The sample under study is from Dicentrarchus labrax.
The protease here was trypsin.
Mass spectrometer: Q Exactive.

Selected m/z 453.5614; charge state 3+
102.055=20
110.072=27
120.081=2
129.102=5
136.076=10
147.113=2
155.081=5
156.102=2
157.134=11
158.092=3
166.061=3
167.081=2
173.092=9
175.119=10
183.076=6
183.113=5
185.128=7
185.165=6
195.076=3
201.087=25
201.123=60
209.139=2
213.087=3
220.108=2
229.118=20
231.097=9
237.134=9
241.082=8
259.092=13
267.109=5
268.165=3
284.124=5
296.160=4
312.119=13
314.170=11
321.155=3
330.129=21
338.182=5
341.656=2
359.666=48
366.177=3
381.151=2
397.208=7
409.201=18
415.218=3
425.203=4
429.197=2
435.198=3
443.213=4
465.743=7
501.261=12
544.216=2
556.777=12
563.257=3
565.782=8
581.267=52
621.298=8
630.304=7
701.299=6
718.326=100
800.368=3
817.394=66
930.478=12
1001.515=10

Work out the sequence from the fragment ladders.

The neutral mass is 1357.662 Da for the 3+ precursor at m/z 453.5614.

From the C-terminus, the y series, with water plus one proton (19.018) as its origin:
y1 175.119: +156.101 = R
y2 338.182: +163.063 = Y
y4 581.267: +243.085 = a gap that fits D + Q, or E + N, or G + W (order open)
y5 718.326: +137.059 = H
y6 817.394: +99.068 = V
y7 930.478: +113.084 = L/I
y8 1001.515: +71.037 = A
Last y ion to whole peptide (MH+): 357.15 = an unassigned stretch

b ladder as read from the N-terminus, with a proton (1.007) as the base:
b2 229.118: +228.111 = a gap that fits D + L/I, or E + V, or M + P (order open)
b4 429.197: +200.079 = a gap that fits A + E (order open)

Across the two ladders, b 229.118 to the complement of y 1001.515: 129.04 = E

From these steps alone: {228.111}EALVH{243.085}YR. L is written for L/I.

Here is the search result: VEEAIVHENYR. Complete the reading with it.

The gap of 228.111 is VE, calculated 228.111.
The gap of 243.085 is EN, calculated 243.086.
Peptide mass: 1357.663 Da (calculated).

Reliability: secure
Ion assignments: 102.055: imm(E); 110.072: imm(H); 136.076: imm(Y); 157.134: int AI-CO; 158.092: y1-NH3; 173.092: int EA-CO; 175.119: y1; 183.076: int EA-H2O; 185.128: int AI; 201.087: int EA; 201.123: a2; 209.139: int VH-CO; 229.118: b2; 231.097: int EE-CO; 237.134: int VH; 241.082: int EE-H2O; 259.092: int EE; 267.109: int HE; 296.160: int EAI-H2O; 312.119: int EEA-H2O; 314.170: int EAI; 321.155: y2-NH3; 330.129: int EEA; 338.182: y2; 359.666: y5++; 366.177: int VHE; 381.151: int HEN; 409.201: y6++; 429.197: b4; 435.198: y3-NH3; 443.213: int EEAI; 465.743: y7++; 501.261: y8++; 544.216: int HENY; 556.777: y9-H2O++; 563.257: y4-H2O; 565.782: y9++; 581.267: y4; 621.298: y10-H2O++; 630.304: y10++; 701.299: y5-NH3; 718.326: y5; 800.368: y6-NH3; 817.394: y6; 930.478: y7; 1001.515: y8